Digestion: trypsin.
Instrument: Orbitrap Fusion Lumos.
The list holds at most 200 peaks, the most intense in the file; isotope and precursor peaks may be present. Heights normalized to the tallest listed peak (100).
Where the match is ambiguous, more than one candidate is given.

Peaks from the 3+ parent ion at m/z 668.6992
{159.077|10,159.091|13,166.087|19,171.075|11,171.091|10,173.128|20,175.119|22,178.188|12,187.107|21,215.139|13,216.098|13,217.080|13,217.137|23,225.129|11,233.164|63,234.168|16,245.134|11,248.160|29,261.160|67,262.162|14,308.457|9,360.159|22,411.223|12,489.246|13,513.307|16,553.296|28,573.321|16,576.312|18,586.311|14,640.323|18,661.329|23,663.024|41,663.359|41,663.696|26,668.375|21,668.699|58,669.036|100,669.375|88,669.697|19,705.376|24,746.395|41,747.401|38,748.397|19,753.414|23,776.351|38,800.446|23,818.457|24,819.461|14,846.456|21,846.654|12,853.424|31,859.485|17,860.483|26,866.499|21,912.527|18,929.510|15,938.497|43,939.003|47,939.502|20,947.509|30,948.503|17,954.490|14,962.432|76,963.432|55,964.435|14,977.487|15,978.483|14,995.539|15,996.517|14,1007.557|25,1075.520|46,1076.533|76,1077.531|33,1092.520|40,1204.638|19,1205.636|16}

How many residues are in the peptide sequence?
It has 17 residues.

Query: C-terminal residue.
Lysine (K)

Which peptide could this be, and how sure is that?
KSEIQTLKEEIEQSLTK
Assignment confidence: confident

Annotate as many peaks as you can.
* 248.160 = y2
* 705.376 = y6
* 818.457 = y7
* 947.509 = y8
* 1076.533 = y9
* 1204.638 = y10
* 938.497 = y16^2+
* 586.311 = b5
* 800.446 = b7
* 663.024 = prec-NH3^3+
* 668.699 = prec^3+
* 663.359 = prec-NH3^3+ 13C
* 663.696 = prec-NH3^3+ 13C2
* 669.036 = prec^3+ 13C
* 669.375 = prec^3+ 13C2
* 819.461 = y7 13C
* 939.003 = y16^2+ 13C
* 939.502 = y16^2+ 13C2
* 1077.531 = y9 13C
* 1205.636 = y10 13C

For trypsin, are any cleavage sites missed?
Uncut after K1 and K8; total 2.

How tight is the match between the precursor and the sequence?
Error in ppm: -1.4 (calculated m/z 668.7002).

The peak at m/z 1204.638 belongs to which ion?
m/z 1204.638, ion y10, the last 10 residues (KEEIEQSLTK), charge 1+.